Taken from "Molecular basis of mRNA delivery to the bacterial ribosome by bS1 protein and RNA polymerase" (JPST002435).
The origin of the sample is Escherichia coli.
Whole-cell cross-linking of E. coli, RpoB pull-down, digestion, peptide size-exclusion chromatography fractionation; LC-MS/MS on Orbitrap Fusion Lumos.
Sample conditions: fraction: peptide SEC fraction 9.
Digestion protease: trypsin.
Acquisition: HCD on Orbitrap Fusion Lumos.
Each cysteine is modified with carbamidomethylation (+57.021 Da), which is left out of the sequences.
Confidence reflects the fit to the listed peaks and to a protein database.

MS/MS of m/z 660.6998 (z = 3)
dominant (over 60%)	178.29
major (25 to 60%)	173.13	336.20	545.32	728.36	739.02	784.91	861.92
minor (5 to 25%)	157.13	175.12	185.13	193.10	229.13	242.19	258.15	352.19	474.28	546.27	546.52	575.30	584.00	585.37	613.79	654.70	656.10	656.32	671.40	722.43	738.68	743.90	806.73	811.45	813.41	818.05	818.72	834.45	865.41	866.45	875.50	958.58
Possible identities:
1. TEKDSLKDEVLHSLLPR (confidence 0.90)
Monoisotopic mass: 1979.0688 Da | Matched intensity: 15% | Backbone bonds with an ion: 5 of 16 | Source protein: Recombination-associated protein RdgC (rdgC, Q8XEA1) | Protein's organism: Escherichia coli | Observed mass: 1979.078 Da | Residues the ladder does not order: T1-E2, D4-L11, S13-P16
Ion assignments: 875.50 = y15^2+, 654.70 = p-H2O^3+, 722.43 = y6, 584.00 = y15^3+, 175.12 = y1, 585.37 = y5, 811.45 = y14^2+